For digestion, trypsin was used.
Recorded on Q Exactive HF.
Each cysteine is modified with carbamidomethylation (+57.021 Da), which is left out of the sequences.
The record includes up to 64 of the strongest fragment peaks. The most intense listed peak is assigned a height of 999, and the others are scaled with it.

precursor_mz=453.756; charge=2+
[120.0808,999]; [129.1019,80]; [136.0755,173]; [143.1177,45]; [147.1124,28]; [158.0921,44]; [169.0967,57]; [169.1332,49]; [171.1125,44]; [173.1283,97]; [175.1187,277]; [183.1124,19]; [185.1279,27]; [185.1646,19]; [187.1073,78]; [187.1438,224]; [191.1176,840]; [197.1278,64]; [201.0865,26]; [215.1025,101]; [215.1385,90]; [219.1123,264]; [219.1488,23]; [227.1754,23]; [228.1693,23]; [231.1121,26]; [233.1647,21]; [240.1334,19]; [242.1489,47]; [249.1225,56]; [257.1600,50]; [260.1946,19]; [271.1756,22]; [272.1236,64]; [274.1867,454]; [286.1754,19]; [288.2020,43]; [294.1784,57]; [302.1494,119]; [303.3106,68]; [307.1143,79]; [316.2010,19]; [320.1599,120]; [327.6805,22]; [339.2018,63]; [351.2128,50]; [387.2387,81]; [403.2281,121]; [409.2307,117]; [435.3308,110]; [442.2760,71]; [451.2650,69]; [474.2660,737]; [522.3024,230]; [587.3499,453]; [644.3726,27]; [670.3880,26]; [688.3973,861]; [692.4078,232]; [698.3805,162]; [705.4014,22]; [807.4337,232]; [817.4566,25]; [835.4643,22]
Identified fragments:
* 175.1187 = y(1)+
* 288.2020 = y(2)+
* 451.2650 = y(3)+
* 522.3024 = y(4)+
* 692.4078 = y(6)+
* 807.4337 = y(7)+
* 215.1025 = b(2)+
* 272.1236 = b(3)+
* 158.0921 = y(1)-NH3+
* 271.1756 = y(2)-NH3+
* 187.1073 = a(2)+
* 136.0755 = Y immonium
Sequences that fit:
  VDGLAYLR - confident, 99%
PTMs: none | Molecular formula: C41H67N11O12 | Calculated monoisotopic mass: 905.4971 Da | Matched intensity: 18% | Organism: Stylophora pistillata | Observed mass: 905.497 Da | Residues the ladder does not order: none